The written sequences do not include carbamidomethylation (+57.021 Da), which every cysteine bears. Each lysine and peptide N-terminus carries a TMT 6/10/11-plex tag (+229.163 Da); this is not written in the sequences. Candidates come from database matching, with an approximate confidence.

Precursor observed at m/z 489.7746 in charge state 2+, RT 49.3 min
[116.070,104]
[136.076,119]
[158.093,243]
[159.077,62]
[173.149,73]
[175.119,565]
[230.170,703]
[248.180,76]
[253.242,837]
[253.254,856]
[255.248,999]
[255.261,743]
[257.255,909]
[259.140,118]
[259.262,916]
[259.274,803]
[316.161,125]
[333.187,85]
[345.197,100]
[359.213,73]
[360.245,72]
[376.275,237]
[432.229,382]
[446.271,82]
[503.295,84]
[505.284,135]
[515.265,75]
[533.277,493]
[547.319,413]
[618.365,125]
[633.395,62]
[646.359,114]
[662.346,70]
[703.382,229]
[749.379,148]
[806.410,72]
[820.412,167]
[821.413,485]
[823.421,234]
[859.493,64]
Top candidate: not identified
Precursor neutral mass: 977.535 Da

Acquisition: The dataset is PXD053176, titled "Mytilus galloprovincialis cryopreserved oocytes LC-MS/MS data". Origin (species): Mytilus galloprovincialis. Sample conditions: material: oocytes; multiplexed conditions: seawater control, DMSO 1.5 M, ethylene glycol 1.5 M, each cryoprotectant with flash freezing or monitored slow freezing; fraction: 2. Digestion of the proteins employed trypsin. The spectra were recorded on LTQ Orbitrap Elite.